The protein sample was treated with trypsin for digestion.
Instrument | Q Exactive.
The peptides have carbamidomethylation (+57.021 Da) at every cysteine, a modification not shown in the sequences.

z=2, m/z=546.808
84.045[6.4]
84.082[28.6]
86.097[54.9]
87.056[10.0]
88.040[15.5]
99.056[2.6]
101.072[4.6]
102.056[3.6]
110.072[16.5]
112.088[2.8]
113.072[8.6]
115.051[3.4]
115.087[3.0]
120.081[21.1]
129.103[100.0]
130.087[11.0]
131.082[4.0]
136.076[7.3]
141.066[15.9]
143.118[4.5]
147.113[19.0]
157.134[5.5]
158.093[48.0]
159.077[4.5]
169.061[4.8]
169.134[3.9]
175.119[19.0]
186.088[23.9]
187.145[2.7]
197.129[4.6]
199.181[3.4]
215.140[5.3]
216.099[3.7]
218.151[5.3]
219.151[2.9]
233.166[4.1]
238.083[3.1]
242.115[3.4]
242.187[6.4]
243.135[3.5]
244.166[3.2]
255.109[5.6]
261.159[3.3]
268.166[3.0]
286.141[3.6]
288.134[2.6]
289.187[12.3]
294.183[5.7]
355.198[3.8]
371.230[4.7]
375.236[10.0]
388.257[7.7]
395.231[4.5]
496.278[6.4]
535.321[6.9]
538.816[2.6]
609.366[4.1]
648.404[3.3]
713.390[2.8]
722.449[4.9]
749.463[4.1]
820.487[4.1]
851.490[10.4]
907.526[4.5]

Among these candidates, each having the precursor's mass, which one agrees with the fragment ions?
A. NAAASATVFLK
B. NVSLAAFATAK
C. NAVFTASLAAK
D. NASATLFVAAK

Option D: NASATLFVAAK.

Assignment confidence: 0.99
Peak labels: 84.082: immonium K-NH3; 86.097: immonium L/I; 87.056: a1; 120.081: immonium F; 129.103: y1-H2O; 130.087: y1-NH3; 131.082: AS-CO internal; 141.066: AS-H2O internal; 147.113: y1; 158.093: a2; 159.077: AS internal; 169.061: b2-NH3; 186.088: b2; 187.145: TL-CO internal; 197.129: TL-H2O internal; 215.140: TL internal; 218.151: y2; 233.166: LF-CO internal; 255.109: b3-H2O; 261.159: LF internal; 268.166: y5²⁺; 289.187: y3; 371.230: y4-NH3; 375.236: y7²⁺; 388.257: y4; 535.321: y5; 648.404: y6; 749.463: y7; 820.487: y8; 907.526: y9
Likely co-fragmented peptide: LKEIITTFK (2+), giving 242.187: b2; 294.183: y2; 395.231: y3; 496.278: y4; 609.366: y5; 722.449: y6; 851.490: y7